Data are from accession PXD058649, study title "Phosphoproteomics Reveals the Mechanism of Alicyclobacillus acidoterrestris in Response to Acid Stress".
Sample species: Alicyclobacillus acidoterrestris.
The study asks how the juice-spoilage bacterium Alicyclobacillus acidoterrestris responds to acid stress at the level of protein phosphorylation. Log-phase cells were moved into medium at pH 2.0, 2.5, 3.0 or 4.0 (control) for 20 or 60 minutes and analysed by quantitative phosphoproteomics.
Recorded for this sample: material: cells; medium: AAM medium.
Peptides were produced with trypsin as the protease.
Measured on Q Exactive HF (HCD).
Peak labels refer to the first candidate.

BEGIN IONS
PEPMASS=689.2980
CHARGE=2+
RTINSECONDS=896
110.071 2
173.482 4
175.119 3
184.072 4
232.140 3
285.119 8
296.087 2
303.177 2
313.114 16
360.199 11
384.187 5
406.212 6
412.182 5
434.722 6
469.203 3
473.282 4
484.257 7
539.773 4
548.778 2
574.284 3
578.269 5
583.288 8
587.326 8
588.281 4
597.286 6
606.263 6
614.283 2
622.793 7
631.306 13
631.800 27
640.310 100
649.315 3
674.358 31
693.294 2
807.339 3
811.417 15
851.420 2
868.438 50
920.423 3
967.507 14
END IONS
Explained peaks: H immonium = 110.071, y1 = 175.119, b2-H3PO4 = 184.072, y2 = 232.140, y3 = 303.177, b3-H3PO4 = 313.114, y4 = 360.199, y8 2+ = 406.212, b4-H3PO4 = 412.182, y9 2+ = 434.722, b5-H3PO4 = 469.203, y5 = 473.282, y10 2+ = 484.257, y11-H2O 2+ = 539.773, y11 2+ = 548.778, y12-H3PO4 2+ = 583.288, y6 = 587.326, b6-H3PO4 = 606.263, precursor-H3PO4 2+ = 640.310, y7 = 674.358, b7-H3PO4 = 693.294, b8-H3PO4 = 807.339, y8 = 811.417, y9 = 868.438, b9-H3PO4 = 920.423, y10 = 967.507
Likeliest peptide: NS[Phospho]EVGHSNIGAGR (0.99)
Monoisotopic mass: 1376.5834 Da | Share of listed intensity explained: 78% | Bonds covered: 11 of 12 | Taxon: Alicyclobacillus acidoterrestris | Measured neutral mass: 1376.581 Da | Order not shown by the fragments: N1-S2